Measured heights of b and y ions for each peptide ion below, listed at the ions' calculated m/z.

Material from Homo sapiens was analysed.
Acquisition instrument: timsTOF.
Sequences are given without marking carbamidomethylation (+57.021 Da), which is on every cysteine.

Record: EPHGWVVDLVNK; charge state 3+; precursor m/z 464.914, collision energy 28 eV
473.308 [100] "y4"
588.335 [84] "y5"
360.224 [58] "y3"
421.183 [58] "b4"
706.331 [44] "b6"
632.346 [41] "y11 2+"
687.404 [39] "y6"
786.472 [30] "y7"
805.399 [29] "b7"
607.262 [28] "b5"
261.156 [26] "y2"

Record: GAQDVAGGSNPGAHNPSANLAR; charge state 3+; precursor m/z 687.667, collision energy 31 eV
795.890 [100] "y17 2+"
760.372 [59] "y16 2+"
902.938 [52] "y19 2+"
602.813 [37] "y12 2+"
490.257 [35] "y9 2+"
257.124 [34] "b3"
471.220 [30] "b5"
845.424 [29] "y18 2+"
731.861 [28] "y15 2+"
542.257 [24] "b6"
372.151 [21] "b4"
842.448 [17] "y8"
599.278 [15] "b7"
966.967 [15] "y20 2+"
1204.618 [13] "y12"
703.350 [12] "y14 2+"
979.507 [12] "y9"
544.320 [9] "y5"
659.834 [8] "y13 2+"
473.283 [8] "y4"
1050.544 [7] "y10"
743.332 [6] "b9"
857.375 [6] "b10"
631.352 [5] "y6"
656.300 [5] "b8"
728.405 [5] "y7"
525.776 [3] "y10 2+"
1107.565 [1] "y11"

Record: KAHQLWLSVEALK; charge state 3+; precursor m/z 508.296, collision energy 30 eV
646.377 [100] "y6"
759.461 [74] "y7"
382.714 [66] "b6 2+"
331.234 [65] "y3"
578.341 [57] "b5"
482.772 [51] "b8 2+"
465.257 [51] "b4"
439.256 [50] "b7 2+"
200.139 [46] "b2"
289.674 [45] "b5 2+"
662.375 [44] "y11 2+"
532.306 [41] "b9 2+"
460.277 [32] "y4"
473.274 [32] "y8 2+"
559.345 [32] "y5"
877.504 [32] "b7"
337.198 [26] "b3"
764.420 [25] "b6"
1058.625 [24] "y9"
945.540 [22] "y8"
632.346 [21] "b11 2+"
964.536 [17] "b8"
1192.647 [10] "b10"
596.827 [9] "b10 2+"

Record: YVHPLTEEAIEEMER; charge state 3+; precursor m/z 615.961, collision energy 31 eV
693.287 [100] "y5"
520.756 [77] "b9 2+"
969.468 [75] "b8"
503.729 [68] "y8 2+"
400.198 [58] "b3"
403.689 [56] "y6 2+"
1040.505 [46] "b9"
840.425 [44] "b7"
497.251 [41] "b4"
836.382 [39] "b14 2+"
347.147 [39] "y5 2+"
792.372 [37] "y13 2+"
806.371 [37] "y6"
435.202 [35] "y3"
564.245 [32] "y4"
711.382 [32] "b6"
610.335 [27] "b5"
1135.494 [24] "y9"
877.408 [19] "y7"
1282.631 [11] "b11"

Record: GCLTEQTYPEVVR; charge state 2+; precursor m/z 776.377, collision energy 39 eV
599.351 [100] "y5"
331.143 [85] "b3"
762.414 [67] "y6"
432.191 [62] "b4"
790.340 [44] "b7"
689.292 [36] "b6"
1221.611 [36] "y10"
274.187 [34] "y2"
373.256 [31] "y3"
1120.563 [28] "y9"
863.462 [25] "y7"
991.521 [20] "y8"
561.234 [13] "b5"